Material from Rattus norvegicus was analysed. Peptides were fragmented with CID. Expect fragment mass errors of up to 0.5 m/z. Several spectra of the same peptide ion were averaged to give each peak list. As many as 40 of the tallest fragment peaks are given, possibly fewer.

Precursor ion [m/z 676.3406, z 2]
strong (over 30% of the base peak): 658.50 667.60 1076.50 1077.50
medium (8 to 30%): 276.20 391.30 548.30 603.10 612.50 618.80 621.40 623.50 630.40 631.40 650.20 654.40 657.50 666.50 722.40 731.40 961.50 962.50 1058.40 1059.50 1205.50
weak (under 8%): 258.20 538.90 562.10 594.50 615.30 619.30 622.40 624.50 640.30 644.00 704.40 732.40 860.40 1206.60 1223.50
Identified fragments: [(630.40, "y5"), (731.40, "y6 +T"), (860.40, "y7 +E"), (961.50, "y8 +T"), (1076.50, "y9 +D"), (603.10, "y10(2+) +K"), (391.30, "b3 +FKD"), (621.40, "b5 +TE"), (722.40, "b6 +T"), (1205.50, "b10"), (704.40, "b6-H2O"), (276.20, "y2 or b2"), (667.60, "prec-H2O(2+)"), (622.40, "b5+i"), (631.40, "y5+i"), (732.40, "y6+i"), (962.50, "y8+i"), (1077.50, "y9+i"), (1206.60, "b10+i")]
Assignment: FKDTETPKEEK, 0.99
Molecular formula: C59H94N14O22; Calculated monoisotopic mass: 1350.6667 Da; Taxon: Rattus norvegicus